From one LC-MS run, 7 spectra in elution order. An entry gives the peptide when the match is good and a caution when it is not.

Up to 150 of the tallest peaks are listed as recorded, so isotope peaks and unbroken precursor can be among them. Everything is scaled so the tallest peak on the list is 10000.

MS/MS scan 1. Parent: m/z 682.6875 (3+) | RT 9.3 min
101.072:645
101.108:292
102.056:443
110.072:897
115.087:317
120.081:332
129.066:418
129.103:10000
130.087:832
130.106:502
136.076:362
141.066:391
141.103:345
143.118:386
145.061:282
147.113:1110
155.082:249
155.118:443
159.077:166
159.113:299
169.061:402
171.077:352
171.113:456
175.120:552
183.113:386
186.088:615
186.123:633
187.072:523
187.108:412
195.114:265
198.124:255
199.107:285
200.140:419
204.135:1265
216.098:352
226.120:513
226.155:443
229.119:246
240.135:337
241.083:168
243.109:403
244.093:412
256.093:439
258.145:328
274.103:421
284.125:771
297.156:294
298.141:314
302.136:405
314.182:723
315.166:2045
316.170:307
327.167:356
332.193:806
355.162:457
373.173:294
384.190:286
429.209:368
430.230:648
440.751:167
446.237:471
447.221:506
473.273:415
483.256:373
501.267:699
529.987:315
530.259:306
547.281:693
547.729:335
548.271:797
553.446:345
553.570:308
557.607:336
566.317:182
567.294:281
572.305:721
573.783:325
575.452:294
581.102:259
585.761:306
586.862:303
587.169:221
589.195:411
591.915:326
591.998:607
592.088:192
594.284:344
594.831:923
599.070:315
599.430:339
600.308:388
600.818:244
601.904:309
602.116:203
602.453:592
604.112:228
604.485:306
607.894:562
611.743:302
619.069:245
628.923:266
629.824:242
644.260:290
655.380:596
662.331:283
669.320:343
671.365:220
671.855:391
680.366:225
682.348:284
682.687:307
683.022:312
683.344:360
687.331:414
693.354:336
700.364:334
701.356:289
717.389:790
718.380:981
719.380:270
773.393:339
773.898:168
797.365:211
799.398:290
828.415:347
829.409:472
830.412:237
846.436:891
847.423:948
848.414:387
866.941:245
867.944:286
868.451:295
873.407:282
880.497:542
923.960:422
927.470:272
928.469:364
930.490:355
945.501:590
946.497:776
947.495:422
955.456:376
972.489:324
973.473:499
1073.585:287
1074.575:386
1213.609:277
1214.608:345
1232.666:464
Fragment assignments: y1 +K 147.113, y2 +G 204.135, y3 +Q 332.193, y4 +N 446.237, y5 +T 547.281, y7 +GI 717.389, y8 +E 846.436, y9 +V 945.501, y10 +K 1073.585, y13 2+ +QGT 680.366, y15 2+ +AN[+0.9840] 773.393, y18 2+ +DSV 923.960, b2 +KA 200.140, b3 +D 315.166, b5 +SV 501.267, b6 +A 572.305, b7 +N[+0.9840] 687.331, b12 2+ 600.818, y1-H2O 129.103, y1-NH3 130.087, y2-H2O 186.123, y2-NH3 187.108, y3-H2O 314.182, y4-NH3 429.209, y5-NH3 530.259, y7-NH3 700.364, y8-H2O 828.415, y8-NH3 829.409, y9-NH3 928.469, y13-H2O 2+ 671.365, y13-NH3 2+ 671.855, b2-NH3 183.113, b3-H2O 297.156, b3-NH3 298.141, b4-H2O 384.190, b5-H2O 483.256, b7-H2O 669.320, b10-H2O 955.456, a1 101.108, a5 473.273, parent 3+ 682.687, int SVA-H2O 240.135, int ADS-H2O 256.093, int SVA 258.145, int ADS 274.103, int DSV-H2O 284.125, int DSV 302.136, int ADSV 373.173, immonium Q 101.072, immonium E 102.056, y1-H2O M+1 130.106, b3 M+1 316.170, parent 3+ M+1 683.022, y15 2+ M+1 773.898, y8-NH3 M+1 830.412
Top hit: KADSVAN[+0.9840]QGTKVEGITNQGK (0.80) / KADSVANQGTKVEGITN[+0.9840]QGK (0.15)
Neutral mass: 2045.041 Da

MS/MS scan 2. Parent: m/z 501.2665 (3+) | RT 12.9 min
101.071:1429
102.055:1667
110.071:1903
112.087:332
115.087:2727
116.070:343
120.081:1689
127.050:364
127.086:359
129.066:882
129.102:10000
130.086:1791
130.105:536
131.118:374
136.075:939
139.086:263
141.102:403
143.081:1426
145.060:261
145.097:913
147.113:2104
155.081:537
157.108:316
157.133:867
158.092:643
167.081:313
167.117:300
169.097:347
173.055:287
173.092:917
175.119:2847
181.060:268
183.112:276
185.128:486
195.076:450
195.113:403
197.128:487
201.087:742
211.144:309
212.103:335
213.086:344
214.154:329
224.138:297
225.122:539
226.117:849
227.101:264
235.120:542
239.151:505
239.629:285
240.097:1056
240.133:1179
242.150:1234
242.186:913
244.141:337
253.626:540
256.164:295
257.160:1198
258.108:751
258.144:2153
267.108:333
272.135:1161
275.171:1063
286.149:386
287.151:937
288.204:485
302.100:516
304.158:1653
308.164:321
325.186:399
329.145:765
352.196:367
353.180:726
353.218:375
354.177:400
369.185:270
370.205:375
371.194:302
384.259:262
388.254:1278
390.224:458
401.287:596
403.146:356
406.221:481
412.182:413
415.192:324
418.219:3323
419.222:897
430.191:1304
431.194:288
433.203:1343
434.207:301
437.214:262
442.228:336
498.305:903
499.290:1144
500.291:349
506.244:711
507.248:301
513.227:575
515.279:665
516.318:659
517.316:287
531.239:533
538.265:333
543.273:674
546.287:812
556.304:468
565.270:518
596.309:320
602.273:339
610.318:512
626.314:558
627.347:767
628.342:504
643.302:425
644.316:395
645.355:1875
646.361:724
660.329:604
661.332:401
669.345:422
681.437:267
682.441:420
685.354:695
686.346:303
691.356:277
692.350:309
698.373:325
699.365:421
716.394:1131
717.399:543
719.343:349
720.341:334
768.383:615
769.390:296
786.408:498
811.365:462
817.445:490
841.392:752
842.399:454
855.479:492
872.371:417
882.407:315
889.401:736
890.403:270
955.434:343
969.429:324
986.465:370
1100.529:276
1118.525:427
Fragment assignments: y1 +K 147.113, y2 +Q 275.171, y3 +L 388.254, y4 +Q 516.318, y5 +E 645.355, y6 +A 716.394, y7 +T 817.445, y10 +N[+0.9840]GE 1118.525, b2 +AA 143.081, b3 +L 256.164, b4 +K 384.259, b5 +N[+0.9840] 499.290, b6 +G 556.304, b7 +E 685.354, b8 +T 786.408, b10 +AE 986.465, y1-H2O 129.102, y1-NH3 130.086, y2-H2O 257.160, y2-NH3 258.144, y4-H2O 498.305, y5-H2O 627.347, y5-NH3 628.342, y6-H2O 698.373, y6-NH3 699.365, y10-H2O 1100.529, b8-H2O 768.383, b13-H2O 2+ 669.345, a2 115.087, int N[+0.9840]GE 302.100, int AEQ 329.145, int EQL-H2O 353.180, int QLQ 370.205, int EQL 371.194, int N[+0.9840]GET 403.146, int KN[+0.9840]GE 430.191, int AEQL 442.228, immonium Q 101.071, immonium E 102.055, y1-H2O M+1 130.105, int KN[+0.9840]GE M+1 431.194, b5 M+1 500.291, y5 M+1 646.361, y6 M+1 717.399, b8-H2O M+1 769.390
Top hit: AALKN[+0.9840]GETAEQLQK (0.99)
Calculated mass: 1500.7784 Da; Bond coverage: 12 of 13; Neutral mass: 1500.778 Da

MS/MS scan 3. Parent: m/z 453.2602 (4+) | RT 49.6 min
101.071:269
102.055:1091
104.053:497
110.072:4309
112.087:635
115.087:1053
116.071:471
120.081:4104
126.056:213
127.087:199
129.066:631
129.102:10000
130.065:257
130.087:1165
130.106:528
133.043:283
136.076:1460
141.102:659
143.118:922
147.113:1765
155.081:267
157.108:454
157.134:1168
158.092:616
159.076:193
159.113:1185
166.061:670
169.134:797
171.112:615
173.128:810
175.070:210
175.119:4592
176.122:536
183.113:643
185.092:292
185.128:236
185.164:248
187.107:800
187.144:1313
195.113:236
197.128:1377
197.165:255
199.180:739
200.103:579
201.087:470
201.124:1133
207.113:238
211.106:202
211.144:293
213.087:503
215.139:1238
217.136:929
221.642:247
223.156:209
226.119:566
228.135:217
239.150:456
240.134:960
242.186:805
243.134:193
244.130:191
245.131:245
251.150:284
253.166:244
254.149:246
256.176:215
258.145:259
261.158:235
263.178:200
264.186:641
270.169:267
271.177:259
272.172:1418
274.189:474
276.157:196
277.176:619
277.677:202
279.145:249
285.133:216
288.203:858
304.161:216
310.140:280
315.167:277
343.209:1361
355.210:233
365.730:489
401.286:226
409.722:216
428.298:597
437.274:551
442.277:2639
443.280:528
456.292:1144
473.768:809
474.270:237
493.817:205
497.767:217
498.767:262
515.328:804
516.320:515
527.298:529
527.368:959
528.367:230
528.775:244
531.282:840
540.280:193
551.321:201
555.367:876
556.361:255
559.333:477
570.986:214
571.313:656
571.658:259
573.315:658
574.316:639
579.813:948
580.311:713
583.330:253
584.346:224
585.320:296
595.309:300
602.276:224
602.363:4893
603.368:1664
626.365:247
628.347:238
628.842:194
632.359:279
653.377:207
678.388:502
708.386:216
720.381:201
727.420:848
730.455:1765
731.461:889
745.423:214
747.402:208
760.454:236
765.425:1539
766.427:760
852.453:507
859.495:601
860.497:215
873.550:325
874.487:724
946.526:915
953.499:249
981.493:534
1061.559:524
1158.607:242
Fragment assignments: y1 +R 175.119, y2 +I 288.203, y3 +L 401.286, y4 +N 515.328, y5 +S 602.363, y6 +K 730.455, y6 2+ 365.730, y7 +E 859.495, y8 +S 946.526, y8 2+ 473.768, y9 +D 1061.559, y9 2+ 531.282, y10 +P 1158.607, y10 2+ 579.813, y15 3+ 570.986, b2 +VS 187.107, b4 +VR 442.277, b4 2+ 221.642, b5 +I 555.367, y1-H2O 157.108, y1-NH3 158.092, y2-NH3 271.177, y5-H2O 584.346, a2 159.113, a5 527.368, int PPD 310.140, int SNL 315.167, int SVR 343.209, int SVRI 456.292, immonium E 102.055, immonium R-NH3 112.087, y1 M+1 176.122, b4 M+1 443.280, y8 2+ M+1 474.270, a5 M+1 528.367, y10 2+ M+1 580.311, y5 M+1 603.368, y6 M+1 731.461, y7 M+1 860.497
Top hit: VSVRIPPDSEKSNLIR (0.99)
Calculated mass: 1809.0108 Da; Bond coverage: 14 of 15; Neutral mass: 1809.012 Da

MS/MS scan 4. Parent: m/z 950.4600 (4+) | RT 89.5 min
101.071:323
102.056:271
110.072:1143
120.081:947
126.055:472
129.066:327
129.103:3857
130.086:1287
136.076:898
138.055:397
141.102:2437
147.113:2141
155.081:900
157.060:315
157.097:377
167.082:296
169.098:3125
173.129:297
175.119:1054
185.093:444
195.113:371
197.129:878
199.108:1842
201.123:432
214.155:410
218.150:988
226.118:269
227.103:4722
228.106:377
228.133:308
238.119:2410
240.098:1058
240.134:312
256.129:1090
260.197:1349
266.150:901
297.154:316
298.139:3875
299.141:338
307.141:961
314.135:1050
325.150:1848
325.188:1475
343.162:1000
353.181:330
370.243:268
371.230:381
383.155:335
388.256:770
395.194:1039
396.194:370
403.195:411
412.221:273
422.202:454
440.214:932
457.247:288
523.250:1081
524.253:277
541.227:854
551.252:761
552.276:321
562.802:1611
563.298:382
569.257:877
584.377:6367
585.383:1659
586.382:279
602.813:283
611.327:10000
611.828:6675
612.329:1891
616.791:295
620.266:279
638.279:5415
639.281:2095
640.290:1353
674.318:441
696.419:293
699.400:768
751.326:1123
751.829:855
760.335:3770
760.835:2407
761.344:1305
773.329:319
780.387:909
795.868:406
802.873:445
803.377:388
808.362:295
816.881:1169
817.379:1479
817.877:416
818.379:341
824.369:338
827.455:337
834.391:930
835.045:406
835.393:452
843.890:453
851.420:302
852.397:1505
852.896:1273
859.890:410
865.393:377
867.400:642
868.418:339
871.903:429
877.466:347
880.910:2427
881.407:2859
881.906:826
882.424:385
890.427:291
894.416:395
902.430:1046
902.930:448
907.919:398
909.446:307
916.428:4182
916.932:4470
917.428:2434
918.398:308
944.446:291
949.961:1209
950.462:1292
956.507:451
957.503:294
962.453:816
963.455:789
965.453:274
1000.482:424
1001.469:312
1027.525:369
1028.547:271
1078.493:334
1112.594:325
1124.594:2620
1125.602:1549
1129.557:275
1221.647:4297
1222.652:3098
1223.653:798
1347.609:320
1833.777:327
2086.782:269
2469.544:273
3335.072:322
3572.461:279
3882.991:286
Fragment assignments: y1 +K 147.113, y2 +L 260.197, y3 +Q 388.256, y5 +PV 584.377, y6 +D 699.400, y7 +Q 827.455, y8 +E 956.507, y10 +PA 1124.594, y10 2+ 562.802, y11 +P 1221.647, y11 2+ 611.327, y1-H2O 129.103, y1-NH3 130.086, y3-H2O 370.243, y3-NH3 371.230, y11-NH3 2+ 602.813, b2-NH3 240.098, b3-NH3 353.181, b4-NH3 440.214, b5-NH3 569.257, a1 101.071, parent 4+ 950.462, int GAP 226.118, int PAS-H2O 238.119, int APA 240.134, int PAS 256.129, int APP 266.150, int AGAP 297.154, int PEA 298.139, int SPE 314.135, int PVQ 325.188, int PASS 343.162, int PEAP 395.194, int PPAEQ 523.250, int PAEQD 541.227, int PPAEQD 638.279, immonium E 102.056, immonium H 110.072, int PEA M+1 299.141, int PEAP M+1 396.194, int PPAEQ M+1 524.253, y5 M+1 585.383, y5 M+2 586.382, y11 2+ M+1 611.828, y11 2+ M+2 612.329, int PPAEQD M+1 639.281, y8 M+1 957.503, y10 M+1 1125.602, y11 M+1 1222.652, y11 M+2 1223.653
Top hit: QQLSEMK[+42.0106]SHVEDGDIAGAPASSPEAPPAEQDPVQLK (0.80) / [+42.0106]-QQLSEMKSHVEDGDIAGAPASSPEAPPAEQDPVQLK (0.10)
Neutral mass: 3797.811 Da

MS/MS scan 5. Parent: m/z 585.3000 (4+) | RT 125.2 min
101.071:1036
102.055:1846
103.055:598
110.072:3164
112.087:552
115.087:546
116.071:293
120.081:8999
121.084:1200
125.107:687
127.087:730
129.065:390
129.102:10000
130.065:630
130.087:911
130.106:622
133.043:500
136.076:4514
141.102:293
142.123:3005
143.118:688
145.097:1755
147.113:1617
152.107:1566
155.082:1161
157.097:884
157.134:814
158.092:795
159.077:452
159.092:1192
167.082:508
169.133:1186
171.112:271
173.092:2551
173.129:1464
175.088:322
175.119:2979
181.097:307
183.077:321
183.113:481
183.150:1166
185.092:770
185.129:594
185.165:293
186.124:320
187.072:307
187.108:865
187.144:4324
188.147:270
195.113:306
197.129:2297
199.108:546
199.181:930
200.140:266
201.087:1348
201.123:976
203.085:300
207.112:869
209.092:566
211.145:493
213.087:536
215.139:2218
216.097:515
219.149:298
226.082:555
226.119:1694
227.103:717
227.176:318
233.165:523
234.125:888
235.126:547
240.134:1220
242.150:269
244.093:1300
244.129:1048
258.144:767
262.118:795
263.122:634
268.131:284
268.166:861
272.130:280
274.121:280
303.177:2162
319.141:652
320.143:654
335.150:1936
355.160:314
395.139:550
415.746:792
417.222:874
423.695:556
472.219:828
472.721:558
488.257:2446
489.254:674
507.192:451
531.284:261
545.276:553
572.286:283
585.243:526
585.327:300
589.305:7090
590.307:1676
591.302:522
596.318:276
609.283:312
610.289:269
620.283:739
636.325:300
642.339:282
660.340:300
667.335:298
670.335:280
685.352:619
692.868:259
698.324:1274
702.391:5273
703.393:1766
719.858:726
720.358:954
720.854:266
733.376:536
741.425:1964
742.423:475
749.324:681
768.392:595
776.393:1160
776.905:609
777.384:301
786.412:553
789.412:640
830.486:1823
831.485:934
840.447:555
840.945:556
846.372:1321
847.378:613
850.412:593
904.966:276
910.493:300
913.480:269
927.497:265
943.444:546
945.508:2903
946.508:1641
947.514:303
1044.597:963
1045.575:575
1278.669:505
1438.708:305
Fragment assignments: y1 +R 175.119, y3 +QN 417.222, y4 +A 488.257, y5 +T 589.305, y6 +L 702.391, y7 +K 830.486, y7 2+ 415.746, y8 +D 945.508, y11 +SFV 1278.669, y12 +C[+57.0215] 1438.708, y12 2+ 719.858, y13 2+ +L 776.393, y14 2+ +K 840.447, y15 2+ +E 904.966, b2 +LT 215.139, y1-NH3 158.092, y5-NH3 572.286, y8-H2O 927.497, b2-H2O 197.129, b3-H2O 268.166, a2 187.144, int C[+57.0215]SF 395.139, immonium Q 101.071, immonium E 102.055, immonium R-NH3 112.087, immonium F 120.081, immonium C(cam) 133.043, immonium F M+1 121.084, a2 M+1 188.147, y5 M+1 590.307, y6 M+1 703.393, y12 2+ M+1 720.358, y12 2+ M+2 720.854, y7 M+1 831.485, y14 2+ M+1 840.945, y8 M+1 946.508, y8 M+2 947.514
Top hit: LTAEN[+0.9840]EKLC[+57.0215]SFVDKLTAQNR (0.65) / LTAENEKLC[+57.0215]SFVDKLTAQNR as its M+1 isotope (0.30)
Neutral mass: 2337.171 Da

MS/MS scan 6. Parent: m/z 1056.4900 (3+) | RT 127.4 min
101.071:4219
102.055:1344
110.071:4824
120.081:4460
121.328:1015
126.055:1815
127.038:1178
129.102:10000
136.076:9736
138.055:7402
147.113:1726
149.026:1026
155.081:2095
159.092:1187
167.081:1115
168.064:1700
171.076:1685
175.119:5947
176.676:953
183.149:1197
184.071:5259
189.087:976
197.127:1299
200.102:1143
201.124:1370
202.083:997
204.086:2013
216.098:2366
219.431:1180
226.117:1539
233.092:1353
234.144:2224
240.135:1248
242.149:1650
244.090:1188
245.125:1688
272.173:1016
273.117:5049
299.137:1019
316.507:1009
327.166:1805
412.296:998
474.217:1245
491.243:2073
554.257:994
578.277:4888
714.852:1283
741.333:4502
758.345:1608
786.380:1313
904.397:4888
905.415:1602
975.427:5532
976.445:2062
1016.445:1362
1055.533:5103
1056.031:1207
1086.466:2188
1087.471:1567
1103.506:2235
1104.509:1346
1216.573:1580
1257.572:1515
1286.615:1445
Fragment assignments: y1 +K 147.113, y2 +S 234.144, y4 +QE 491.243, y5 +S 578.277, y6 +Y 741.333, y7 +Y 904.397, y8 +A 975.427, y9 +Q 1103.506, y10 +L 1216.573, b3 +GSG 202.083, b4 +A 273.117, b14 1257.572, y1-H2O 129.102, y4-NH3 474.217, y9-NH3 1086.466, b3-H2O 184.071, b7-H2O 554.257, a4 245.125, int SGA 216.098, int AVA 242.149, immonium Q 101.071, immonium E 102.055, immonium Y 136.076, y9-NH3 M+1 1087.471, y9 M+1 1104.509
Top hit: GSGAVAEGNRTEAGSQDYSLLQAYYSQESK as its M+1 isotope (0.85)
Calculated mass: 3165.4487 Da; Bond coverage: 12 of 29; Neutral mass: 3166.448 Da (M+1 peak)

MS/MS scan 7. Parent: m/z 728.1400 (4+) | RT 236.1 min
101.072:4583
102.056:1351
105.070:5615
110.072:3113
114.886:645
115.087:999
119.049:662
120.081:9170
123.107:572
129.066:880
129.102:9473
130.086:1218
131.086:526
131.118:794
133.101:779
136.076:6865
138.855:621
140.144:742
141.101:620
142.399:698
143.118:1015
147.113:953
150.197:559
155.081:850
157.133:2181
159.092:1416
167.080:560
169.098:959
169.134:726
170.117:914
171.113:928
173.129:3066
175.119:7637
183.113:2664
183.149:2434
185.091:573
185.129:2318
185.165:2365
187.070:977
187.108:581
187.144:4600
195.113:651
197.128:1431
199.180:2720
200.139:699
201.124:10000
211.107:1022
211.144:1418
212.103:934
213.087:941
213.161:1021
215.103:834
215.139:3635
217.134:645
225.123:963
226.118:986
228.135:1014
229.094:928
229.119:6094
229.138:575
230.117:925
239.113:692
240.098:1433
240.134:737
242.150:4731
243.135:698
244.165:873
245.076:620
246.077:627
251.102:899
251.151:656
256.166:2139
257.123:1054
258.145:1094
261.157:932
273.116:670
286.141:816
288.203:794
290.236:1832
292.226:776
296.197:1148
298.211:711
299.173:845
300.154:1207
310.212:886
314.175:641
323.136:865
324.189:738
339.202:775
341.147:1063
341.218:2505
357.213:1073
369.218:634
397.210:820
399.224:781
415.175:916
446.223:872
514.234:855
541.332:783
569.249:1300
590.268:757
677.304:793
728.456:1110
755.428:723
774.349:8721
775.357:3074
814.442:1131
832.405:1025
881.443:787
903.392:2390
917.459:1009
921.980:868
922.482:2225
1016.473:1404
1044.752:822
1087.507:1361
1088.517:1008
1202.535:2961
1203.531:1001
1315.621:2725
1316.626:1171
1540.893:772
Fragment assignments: y1 +R 175.119, y4 +HSD 514.234, y5 +Y 677.304, y6 +P 774.349, y7 +E 903.392, y8 +I 1016.473, y9 +A 1087.507, y10 +D 1202.535, y11 +L 1315.621, b2 +EV 229.119, y2-NH3 273.116, b2-H2O 211.107, b3-H2O 324.189, a1 102.056, a2 201.124, int LAA 256.166, int DAI 300.154, int VIQ 341.218, int KLD 357.213, int AIVD 399.224, immonium Q 101.072, immonium H 110.072, immonium Y 136.076, y6 M+1 775.357, y9 M+1 1088.517, y10 M+1 1203.531, y11 M+1 1316.626
Top hit: EVIQQTLAAIVDAIKLDAIEPYHSDR as its M+1 isotope (0.70) / EVIQQ[+0.9840]TLAAIVDAIKLDAIEPYHSDR (0.10) / EVIQ[+0.9840]QTLAAIVDAIKLDAIEPYHSDR (0.05)
Neutral mass: 2908.531 Da (M+1 peak)

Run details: The specimen is from Homo sapiens. Interleukin 1-beta stimulated fibroblasts fractionated into nuclear proteins; bottom-up digestion, data-dependent LC-MS/MS on a Q Exactive Orbitrap, MaxQuant label-free quantification. Proteins were cut into peptides with trypsin. The experiment used HCD for fragmentation.